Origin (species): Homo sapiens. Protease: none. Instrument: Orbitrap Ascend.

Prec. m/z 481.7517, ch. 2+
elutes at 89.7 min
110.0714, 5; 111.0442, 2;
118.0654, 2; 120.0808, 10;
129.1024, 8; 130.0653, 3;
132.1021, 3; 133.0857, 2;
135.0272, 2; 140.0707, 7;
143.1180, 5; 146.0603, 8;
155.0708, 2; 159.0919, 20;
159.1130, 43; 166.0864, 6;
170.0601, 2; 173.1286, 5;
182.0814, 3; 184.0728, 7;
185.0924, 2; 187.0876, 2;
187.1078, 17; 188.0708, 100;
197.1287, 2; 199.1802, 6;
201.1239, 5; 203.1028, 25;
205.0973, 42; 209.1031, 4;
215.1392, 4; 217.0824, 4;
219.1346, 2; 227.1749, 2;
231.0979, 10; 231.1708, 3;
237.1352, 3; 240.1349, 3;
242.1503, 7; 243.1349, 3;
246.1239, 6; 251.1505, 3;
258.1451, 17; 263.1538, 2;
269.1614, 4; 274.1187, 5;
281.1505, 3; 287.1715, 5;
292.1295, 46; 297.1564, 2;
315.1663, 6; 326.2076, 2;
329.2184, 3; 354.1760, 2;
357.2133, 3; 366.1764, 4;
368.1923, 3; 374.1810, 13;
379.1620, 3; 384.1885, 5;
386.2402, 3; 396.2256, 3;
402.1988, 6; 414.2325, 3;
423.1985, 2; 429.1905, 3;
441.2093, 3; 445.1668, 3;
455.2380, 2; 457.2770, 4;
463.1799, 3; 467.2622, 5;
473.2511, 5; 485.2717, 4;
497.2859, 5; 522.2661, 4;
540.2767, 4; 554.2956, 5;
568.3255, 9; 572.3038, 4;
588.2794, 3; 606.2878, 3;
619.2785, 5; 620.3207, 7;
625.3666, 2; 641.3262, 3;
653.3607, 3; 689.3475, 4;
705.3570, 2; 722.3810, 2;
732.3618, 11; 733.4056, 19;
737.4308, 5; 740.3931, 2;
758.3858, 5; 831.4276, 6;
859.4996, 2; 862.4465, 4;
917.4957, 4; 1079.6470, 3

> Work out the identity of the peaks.
y1 +W	205.0973
y2 +S	292.1295
y6	606.2878
y7 +V	705.3570
b2 +SV	187.1078
b3 +A	258.1451
b4 +V	357.2133
b5 +G	414.2325
y1-H2O	187.0876
y2-H2O	274.1187
y6-H2O	588.2794
y8-H2O	758.3858
b3-H2O	240.1349
b5-H2O	396.2256
b7-H2O	540.2767
b8-H2O	653.3607
b9-H2O	740.3931
a2	159.1130
a4	329.2184
a5	386.2402
internal AVGS	315.1663
Imm-W	159.0919

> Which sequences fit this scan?
SVAVGSGLSW
Probability: 0.99

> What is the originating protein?
Nucleoporin Nup37 (NUP37, Q8NFH4), residues 295 to 304.

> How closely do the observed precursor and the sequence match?
The error is +2.0 ppm, given a calculated m/z of 481.7507.

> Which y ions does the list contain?
y1, y2, y6 and y7.